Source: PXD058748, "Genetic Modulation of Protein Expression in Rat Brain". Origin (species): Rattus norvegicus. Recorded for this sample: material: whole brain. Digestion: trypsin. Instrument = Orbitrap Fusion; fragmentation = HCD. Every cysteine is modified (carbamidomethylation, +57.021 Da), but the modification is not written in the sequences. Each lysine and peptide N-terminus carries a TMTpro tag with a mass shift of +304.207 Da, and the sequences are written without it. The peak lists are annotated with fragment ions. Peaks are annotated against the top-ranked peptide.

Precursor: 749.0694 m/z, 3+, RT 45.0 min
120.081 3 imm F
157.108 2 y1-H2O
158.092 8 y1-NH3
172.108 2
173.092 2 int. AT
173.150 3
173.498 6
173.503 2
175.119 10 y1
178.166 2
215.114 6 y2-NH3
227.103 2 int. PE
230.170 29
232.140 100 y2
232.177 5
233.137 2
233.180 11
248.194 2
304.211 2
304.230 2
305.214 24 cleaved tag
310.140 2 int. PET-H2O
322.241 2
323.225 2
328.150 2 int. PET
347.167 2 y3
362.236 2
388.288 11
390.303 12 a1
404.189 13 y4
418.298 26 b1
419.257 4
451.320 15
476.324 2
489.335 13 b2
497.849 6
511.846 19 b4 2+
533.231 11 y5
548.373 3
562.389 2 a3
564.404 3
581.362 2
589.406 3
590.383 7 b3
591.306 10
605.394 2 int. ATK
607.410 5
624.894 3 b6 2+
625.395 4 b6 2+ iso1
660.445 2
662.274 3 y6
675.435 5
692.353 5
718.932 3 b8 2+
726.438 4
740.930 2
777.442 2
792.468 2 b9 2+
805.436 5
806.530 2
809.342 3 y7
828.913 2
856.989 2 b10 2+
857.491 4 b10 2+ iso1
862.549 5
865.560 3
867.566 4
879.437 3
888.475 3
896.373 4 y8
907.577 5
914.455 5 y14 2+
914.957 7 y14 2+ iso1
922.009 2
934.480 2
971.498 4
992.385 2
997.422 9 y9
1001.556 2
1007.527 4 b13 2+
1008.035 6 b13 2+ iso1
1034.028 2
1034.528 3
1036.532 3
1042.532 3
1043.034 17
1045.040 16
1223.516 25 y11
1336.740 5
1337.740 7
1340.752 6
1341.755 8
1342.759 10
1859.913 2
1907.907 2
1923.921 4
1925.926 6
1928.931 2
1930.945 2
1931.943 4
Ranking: {"LATKPETSFEEGDGR": "99%"}
Modifications: only the fixed ones | Calculated monoisotopic mass: 2244.1883 Da | Precursor error: -0.9 ppm | Intensity explained: 54% | Cleavages seen: 13 of 14 | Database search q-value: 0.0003 | Protein: PPFIA binding protein 1 (Ppfibp1, A0A8I6ATF2) | Taxon: Rattus norvegicus | Measured neutral mass: 2244.186 Da